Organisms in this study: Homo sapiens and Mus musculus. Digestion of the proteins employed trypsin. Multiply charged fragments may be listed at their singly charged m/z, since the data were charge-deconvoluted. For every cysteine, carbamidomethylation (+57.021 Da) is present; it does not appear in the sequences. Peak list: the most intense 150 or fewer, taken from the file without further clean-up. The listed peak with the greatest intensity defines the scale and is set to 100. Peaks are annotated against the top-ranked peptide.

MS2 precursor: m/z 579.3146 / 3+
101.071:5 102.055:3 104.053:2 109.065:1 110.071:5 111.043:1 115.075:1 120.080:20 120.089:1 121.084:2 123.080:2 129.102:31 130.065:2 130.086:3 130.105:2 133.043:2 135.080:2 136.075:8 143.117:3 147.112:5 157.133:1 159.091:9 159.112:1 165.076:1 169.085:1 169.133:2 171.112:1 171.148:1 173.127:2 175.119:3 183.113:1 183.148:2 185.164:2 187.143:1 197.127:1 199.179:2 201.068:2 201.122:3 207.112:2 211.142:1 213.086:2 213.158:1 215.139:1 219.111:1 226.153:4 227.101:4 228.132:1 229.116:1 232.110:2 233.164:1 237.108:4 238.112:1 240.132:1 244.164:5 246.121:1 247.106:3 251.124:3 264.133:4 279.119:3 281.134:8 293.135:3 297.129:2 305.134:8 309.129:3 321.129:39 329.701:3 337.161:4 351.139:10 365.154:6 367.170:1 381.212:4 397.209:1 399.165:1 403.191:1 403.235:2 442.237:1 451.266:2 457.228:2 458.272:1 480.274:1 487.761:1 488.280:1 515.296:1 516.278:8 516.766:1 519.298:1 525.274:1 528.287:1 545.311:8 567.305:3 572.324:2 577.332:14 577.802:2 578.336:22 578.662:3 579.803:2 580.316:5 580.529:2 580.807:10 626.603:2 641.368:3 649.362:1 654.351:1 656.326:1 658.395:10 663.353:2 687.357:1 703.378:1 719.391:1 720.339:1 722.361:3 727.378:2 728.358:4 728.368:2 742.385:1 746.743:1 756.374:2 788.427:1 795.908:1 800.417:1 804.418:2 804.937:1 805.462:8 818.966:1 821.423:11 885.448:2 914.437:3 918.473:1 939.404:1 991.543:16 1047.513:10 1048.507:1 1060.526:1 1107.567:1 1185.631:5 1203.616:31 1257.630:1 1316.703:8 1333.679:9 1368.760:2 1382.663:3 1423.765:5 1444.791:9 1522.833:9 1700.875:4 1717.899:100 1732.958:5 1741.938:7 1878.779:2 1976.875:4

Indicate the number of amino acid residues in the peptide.
Residues: 13.

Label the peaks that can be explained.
{"147.112": "y1", "545.311": "y4", "658.395": "y5", "329.701": "y5++", "805.462": "y6", "403.235": "y6++", "991.543": "y7", "1203.616": "y9", "1316.703": "y10", "1444.791": "y11", "129.102": "y1-H2O", "130.086": "y1-NH3", "528.287": "y4-NH3", "641.368": "y5-NH3", "487.761": "y7-NH3++", "403.191": "b3-NH3", "515.296": "b4-H2O", "516.278": "b4-NH3", "727.378": "b6-H2O", "728.358": "b6-NH3", "914.437": "b7-NH3", "457.228": "b7-H2O++", "1060.526": "b8-H2O", "101.071": "a1", "264.133": "a2", "399.165": "internal PDW", "120.080": "Imm-F", "136.075": "Imm-Y", "159.091": "Imm-W", "121.084": "Imm-F iso1", "130.105": "y1-H2O iso1"}

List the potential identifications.
QYKIPDWFLNRQK (99%)